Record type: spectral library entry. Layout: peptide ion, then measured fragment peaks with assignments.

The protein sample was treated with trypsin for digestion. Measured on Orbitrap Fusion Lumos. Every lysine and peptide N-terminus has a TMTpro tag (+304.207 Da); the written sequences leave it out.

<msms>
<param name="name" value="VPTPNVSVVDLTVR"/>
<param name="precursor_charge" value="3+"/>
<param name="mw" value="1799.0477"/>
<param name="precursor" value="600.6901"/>
<MZ>404.2824 602.3823 888.5121 226.8165 702.4136 212.1024 488.3184 813.4792 801.4831 451.3195 234.1233 584.3713 226.8324 603.3387 305.2141 262.1179 548.3732 987.5807 690.9031 398.2378 506.8366 120.0806 311.1708 574.3887 327.2198 563.8771 266.1497 380.1925 388.2881 563.3774 1101.6317 558.3586 175.1184 376.2885 341.2160 580.3610 418.2988 403.2810 187.1074 363.1658</MZ>
<RelativeIntensity>1.00 0.92 0.65 0.56 0.51 0.36 0.35 0.28 0.26 0.26 0.23 0.22 0.21 0.20 0.19 0.17 0.16 0.15 0.15 0.13 0.13 0.10 0.10 0.10 0.10 0.10 0.10 0.10 0.10 0.09 0.08 0.08 0.08 0.07 0.07 0.07 0.07 0.07 0.07 0.07</RelativeIntensity>
<ion>"b1" "b3" "y8" "" "y6" "internal PN" "y4" "b5" "y7" "" "" "b3-H2O" "" "y5" "tag ion" "" "" "y9" "" "" "" "" "internal PNV" "a3" "" "" "" "" "" "" "y10" "" "y1" "a1" "" "" "" "" "internal VS" ""</ion>
</msms>
Match confidence: firm

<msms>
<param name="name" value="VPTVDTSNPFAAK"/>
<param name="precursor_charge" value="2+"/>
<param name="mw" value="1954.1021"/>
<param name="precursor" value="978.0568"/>
<MZ>404.2825 226.8184 837.5130 376.2882 1551.8340 451.3190 305.2142 522.3560 593.3952 1118.6029 1799.9814 226.8343 230.1694 602.3855 1254.6575 1038.5852 1799.0050 1139.6396 715.3239 403.2799 816.4794 1797.9755 701.4534 745.4806 733.3127 219.3321 248.1932 477.1050 951.5616 413.2024 1362.7250 618.4772 1371.8521 1016.7495 1129.3204 1909.7639 1156.0195 1149.9335 1394.7141 412.3026</MZ>
<RelativeIntensity>1.00 0.77 0.46 0.34 0.32 0.26 0.23 0.22 0.16 0.13 0.13 0.12 0.09 0.08 0.07 0.07 0.07 0.07 0.06 0.06 0.06 0.05 0.05 0.05 0.04 0.04 0.04 0.04 0.04 0.04 0.04 0.04 0.04 0.04 0.04 0.04 0.03 0.03 0.03 0.03</RelativeIntensity>
<ion>"b1" "" "y5" "a1" "y12" "y1" "tag ion" "y2" "y3" "b8" "" "" "" "b3" "y9" "y7" "" "y8" "" "" "b5" "" "b4" "" "" "" "" "" "y6" "internal PTVD" "b10" "" "" "" "" "" "" "" "" ""</ion>
</msms>
Match confidence: firm